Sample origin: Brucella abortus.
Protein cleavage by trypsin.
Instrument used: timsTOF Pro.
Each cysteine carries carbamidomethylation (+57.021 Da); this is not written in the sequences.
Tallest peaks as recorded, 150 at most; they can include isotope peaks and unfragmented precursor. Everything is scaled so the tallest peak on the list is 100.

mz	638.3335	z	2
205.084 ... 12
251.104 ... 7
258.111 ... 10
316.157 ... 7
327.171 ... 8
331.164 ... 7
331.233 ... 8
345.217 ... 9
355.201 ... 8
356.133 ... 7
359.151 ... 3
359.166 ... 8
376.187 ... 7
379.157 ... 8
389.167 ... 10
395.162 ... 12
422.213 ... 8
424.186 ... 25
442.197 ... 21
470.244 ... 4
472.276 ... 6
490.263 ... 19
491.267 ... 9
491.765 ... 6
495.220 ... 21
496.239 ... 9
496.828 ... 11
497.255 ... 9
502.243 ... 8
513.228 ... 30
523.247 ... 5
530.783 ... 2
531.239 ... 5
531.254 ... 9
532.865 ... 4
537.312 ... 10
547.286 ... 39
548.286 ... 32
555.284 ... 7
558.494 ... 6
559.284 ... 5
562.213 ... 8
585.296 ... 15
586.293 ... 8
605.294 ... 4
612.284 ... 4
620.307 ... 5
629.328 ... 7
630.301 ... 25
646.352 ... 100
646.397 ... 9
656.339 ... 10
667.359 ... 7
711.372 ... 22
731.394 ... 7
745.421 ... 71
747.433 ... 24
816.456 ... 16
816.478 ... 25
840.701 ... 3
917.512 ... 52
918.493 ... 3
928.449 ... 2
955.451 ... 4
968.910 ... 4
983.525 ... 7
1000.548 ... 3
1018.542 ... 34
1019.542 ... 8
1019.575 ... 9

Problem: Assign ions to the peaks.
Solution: 490.263 (y6+) | 547.286 (y7+) | 646.352 (y8+) | 745.421 (y9+) | 816.456 (y10+) | 917.512 (y11+) | 1018.542 (y12+) | 258.111 (b3+) | 359.151 (b4+) | 531.239 (b6+) | 630.301 (b7+) | 1000.548 (y12-H2O+) | 442.197 (b5-H2O+) | 513.228 (b6-H2O+) | 711.372 (b8-H2O+) | 331.164 (a4+) | 629.328 (parent-H2O++) | 389.167 (GETT internal) | 491.267 (y6+ iso1) | 1019.542 (y12+ iso1)

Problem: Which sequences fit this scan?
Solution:
1) AGETTAVVGASGAGK: 99%

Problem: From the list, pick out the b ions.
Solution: b3, b4, b6 and b7.

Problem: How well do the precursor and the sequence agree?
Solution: With a calculated m/z of 638.3306, the error comes to +4.5 ppm.

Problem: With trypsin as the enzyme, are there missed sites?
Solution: No, none.

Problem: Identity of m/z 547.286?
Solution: Ion: y7+. m/z: 547.286. Corresponds to the last 7 residues (GASGAGK), charge 1+.